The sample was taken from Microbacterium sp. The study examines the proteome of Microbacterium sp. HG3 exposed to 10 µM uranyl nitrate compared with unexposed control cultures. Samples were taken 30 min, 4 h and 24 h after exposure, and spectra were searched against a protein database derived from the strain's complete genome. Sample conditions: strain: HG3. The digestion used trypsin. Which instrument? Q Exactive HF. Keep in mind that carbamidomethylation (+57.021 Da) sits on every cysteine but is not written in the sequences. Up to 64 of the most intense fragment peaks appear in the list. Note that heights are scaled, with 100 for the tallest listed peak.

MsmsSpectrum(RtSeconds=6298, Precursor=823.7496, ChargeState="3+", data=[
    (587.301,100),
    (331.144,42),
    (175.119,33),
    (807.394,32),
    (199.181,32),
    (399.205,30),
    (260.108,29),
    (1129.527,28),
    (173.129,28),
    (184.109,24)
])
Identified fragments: y1 +R at 175.119, y5 at 587.301, y7 +GY at 807.394, y10 +ANH at 1129.527, b2 +QM at 260.108, b3 +A at 331.144
Sequence: QMAILEVIQNSIANHGYPPSMR - fairly confident
PTMs: none; Elemental formula: C107H173N31O32S2; Mass error: -1.4 ppm; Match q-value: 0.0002; Residues the ladder does not order: Q1-M2, I4-I12, A13-H15, G16-Y17, P18-M21